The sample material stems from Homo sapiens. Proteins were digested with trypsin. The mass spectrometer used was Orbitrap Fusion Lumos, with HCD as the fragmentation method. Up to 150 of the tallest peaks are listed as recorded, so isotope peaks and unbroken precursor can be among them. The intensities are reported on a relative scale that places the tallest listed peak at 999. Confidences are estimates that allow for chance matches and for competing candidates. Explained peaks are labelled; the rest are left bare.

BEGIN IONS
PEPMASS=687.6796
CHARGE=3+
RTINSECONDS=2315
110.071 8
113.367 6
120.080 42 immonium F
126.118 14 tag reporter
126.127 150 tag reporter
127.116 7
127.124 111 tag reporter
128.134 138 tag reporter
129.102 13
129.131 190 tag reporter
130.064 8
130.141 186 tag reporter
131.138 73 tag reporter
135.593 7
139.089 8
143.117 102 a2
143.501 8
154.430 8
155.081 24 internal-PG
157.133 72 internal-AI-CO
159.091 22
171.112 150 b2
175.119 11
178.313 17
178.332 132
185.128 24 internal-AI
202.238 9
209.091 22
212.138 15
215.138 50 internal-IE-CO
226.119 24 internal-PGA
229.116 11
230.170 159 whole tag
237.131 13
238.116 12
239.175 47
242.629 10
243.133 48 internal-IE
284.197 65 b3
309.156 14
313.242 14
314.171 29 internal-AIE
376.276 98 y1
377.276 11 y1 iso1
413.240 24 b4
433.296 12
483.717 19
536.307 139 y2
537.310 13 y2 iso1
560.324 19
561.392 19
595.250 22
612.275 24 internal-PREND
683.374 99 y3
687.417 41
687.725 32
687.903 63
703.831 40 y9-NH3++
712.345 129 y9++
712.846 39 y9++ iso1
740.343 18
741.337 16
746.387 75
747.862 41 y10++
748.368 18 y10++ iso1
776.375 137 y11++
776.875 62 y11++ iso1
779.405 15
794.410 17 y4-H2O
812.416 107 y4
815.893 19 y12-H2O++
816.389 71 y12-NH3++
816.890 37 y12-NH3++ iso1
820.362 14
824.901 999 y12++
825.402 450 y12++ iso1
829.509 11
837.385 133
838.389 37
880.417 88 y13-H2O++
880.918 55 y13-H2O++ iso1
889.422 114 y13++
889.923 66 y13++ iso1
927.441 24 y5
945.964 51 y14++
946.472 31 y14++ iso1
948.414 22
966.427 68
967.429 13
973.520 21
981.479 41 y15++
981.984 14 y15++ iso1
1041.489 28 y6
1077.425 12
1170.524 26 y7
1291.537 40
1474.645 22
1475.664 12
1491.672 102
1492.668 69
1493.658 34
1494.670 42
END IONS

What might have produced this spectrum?
VAIEPGAPRENDEFC(cam)K(tmt)
Confidence in the match: near certain, 99%

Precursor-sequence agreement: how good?
Computed m/z 687.6806, giving -1.5 ppm error.